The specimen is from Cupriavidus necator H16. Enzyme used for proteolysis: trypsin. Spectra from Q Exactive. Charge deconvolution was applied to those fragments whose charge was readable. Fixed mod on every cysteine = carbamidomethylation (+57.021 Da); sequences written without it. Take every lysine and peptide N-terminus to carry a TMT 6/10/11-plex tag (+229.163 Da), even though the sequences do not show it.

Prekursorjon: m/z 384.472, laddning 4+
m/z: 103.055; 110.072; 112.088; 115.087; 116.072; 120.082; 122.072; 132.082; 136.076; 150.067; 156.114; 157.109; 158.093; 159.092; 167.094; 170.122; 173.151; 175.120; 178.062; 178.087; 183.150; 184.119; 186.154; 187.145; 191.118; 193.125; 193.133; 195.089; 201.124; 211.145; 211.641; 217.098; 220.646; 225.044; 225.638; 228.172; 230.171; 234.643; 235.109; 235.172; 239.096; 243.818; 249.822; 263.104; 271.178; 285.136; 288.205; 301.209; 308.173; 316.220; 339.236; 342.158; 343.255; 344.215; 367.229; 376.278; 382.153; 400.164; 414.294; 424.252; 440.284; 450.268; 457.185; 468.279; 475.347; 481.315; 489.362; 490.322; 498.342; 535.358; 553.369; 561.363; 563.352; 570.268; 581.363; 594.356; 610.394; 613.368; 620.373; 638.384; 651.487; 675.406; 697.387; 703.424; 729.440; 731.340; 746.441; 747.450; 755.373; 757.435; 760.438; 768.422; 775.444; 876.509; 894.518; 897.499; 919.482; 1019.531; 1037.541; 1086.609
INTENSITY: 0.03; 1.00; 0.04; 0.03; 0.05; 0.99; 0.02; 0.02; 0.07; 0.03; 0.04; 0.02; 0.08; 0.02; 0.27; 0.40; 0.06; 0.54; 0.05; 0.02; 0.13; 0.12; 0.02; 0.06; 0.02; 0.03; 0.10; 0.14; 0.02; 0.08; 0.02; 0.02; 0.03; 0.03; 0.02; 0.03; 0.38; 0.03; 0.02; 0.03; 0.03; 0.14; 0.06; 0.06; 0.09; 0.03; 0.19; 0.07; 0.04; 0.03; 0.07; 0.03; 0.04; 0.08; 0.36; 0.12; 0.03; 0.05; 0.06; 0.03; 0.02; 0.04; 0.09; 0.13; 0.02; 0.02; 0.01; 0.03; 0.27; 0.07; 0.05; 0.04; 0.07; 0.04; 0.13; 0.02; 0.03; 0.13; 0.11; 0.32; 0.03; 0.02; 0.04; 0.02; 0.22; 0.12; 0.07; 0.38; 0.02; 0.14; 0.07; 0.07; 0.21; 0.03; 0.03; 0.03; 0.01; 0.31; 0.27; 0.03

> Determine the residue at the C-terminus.
R (arginine).

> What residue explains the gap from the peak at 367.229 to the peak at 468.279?
With a residue mass of 101.048, threonine (T) matches the gap of 101.050.

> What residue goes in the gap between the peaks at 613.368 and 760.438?
A gap of 147.070 fits phenylalanine (F), residue mass 147.068.

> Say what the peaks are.
175.12 y1, 288.21 y2, 193.13 y3²⁺, 498.34 y4, 613.37 y5, 760.44 y6, 897.50 y7, 367.23 b1, 184.12 b1²⁺, 468.28 b2, 234.64 b2²⁺, 581.36 b3, 638.38 b4, 775.44 b5, 308.17 b6³⁺, 1037.54 b7, 157.11 y1-H2O, 158.09 y1-NH3, 271.18 y2-NH3, 481.32 y4-NH3, 450.27 b2-H2O, 225.64 b2-H2O²⁺, 563.35 b3-H2O, 620.37 b4-H2O, 757.44 b5-H2O, 1019.53 b7-H2O, 339.24 a1, 440.28 a2, 553.37 a3, 610.39 a4, 747.45 a5, 167.09 internal-GH-CO, 183.15 internal-LP-CO, 195.09 internal-GH, 211.15 internal-LP, 235.11 internal-FD-CO, 263.10 internal-FD, 285.14 internal-HF, 342.16 internal-GHF, 400.16 internal-HFD, 457.19 internal-GHFD, 110.07 H immonium, 112.09 R-NH3 immonium, 120.08 F immonium, 230.17 tag ion

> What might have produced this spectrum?
HTLGHFDLPLR
Confidence: very high, 99%